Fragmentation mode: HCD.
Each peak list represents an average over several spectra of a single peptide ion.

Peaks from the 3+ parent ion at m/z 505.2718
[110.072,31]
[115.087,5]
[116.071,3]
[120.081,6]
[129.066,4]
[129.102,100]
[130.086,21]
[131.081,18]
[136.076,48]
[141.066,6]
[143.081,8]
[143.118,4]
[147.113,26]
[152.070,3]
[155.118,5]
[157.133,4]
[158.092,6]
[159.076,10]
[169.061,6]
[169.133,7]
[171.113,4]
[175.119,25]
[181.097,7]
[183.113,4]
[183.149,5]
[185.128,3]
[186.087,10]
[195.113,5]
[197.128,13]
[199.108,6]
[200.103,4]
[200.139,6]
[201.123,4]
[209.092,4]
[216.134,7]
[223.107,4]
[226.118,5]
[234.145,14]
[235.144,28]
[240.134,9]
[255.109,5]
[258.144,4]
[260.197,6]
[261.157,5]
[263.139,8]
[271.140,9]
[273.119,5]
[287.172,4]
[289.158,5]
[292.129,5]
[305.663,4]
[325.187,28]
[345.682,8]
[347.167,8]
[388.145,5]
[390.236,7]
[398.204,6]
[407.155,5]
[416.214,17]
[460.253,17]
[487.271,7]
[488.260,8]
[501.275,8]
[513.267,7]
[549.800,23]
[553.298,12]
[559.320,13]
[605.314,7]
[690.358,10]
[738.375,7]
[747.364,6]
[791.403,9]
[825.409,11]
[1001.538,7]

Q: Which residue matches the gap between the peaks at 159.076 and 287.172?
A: Peak-to-peak difference 128.096; matches lysine (K), residue mass 128.095.

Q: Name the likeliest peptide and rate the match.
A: SAKEPPLTHYGVSK, near certain

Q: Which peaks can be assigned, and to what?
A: 110.072 is imm. H, 129.102 is y1-18, 130.086 is y1-17, 131.081 is a2, 136.076 is imm. Y, 141.066 is b2-18, 147.113 is y1, 159.076 is b2, 195.113 is internal-PP, 200.139 is internal-AK, 216.134 is y2-18, 234.145 is y2, 240.134 is internal-KE-18, 258.144 is internal-KE, 287.172 is b3, 305.663 is b6^2+, 345.682 is y6^2+, 390.236 is y4, 398.204 is b4-18, 416.214 is b4, 501.275 is y9^2+, 513.267 is b5, 549.800 is y10^2+, 553.298 is y5, 605.314 is y11-18^2+, 690.358 is y6, 791.403 is y7, 1001.538 is y9

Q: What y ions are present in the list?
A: y1, y2, y4, y5, y6, y7, y9 and y10.

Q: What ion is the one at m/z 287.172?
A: m/z 287.172 is assigned as b3, that is, the first 3 residues (SAK), charge 1+.